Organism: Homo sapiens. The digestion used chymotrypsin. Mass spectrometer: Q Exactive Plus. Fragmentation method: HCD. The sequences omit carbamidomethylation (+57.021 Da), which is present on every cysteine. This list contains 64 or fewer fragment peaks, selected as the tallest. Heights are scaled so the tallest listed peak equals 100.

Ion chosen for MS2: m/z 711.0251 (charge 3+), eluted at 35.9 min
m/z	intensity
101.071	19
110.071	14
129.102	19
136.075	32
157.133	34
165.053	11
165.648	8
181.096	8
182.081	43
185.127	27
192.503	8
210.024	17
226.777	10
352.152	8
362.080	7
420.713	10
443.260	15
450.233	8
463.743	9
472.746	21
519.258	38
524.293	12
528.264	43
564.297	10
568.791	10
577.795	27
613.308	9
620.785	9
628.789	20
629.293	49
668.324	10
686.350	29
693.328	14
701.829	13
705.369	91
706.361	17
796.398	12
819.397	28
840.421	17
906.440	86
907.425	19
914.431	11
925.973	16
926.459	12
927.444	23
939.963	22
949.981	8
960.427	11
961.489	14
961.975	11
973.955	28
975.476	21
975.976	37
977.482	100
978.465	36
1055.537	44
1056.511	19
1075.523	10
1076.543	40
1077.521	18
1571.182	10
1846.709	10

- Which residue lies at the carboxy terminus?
  Tyrosine, Y.

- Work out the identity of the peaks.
  - 977.482: y9
- 705.369: y6
- 906.440: y8
- 1055.537: b11
- 528.264: b11++
- 182.081: y1
- 1076.543: y10
- 519.258: b11-H2O++
- 975.976: b20++ isotope
- 157.133: a2
- 136.075: immonium Y
- 686.350: b7
- 819.397: y7
- 973.955: y19++
- 185.127: b2
- 577.795: b12++
- 927.444: b10
- 939.963: b19++
- 975.476: b20++
- 101.071: immonium Q
- 840.421: b9
- 524.293: PRQAA internal
- 568.791: b12-H2O++
- 420.713: b9++
- 613.308: b13++

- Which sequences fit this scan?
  {"ALGSRNSPGSQVASNPRQAAY": "99%"}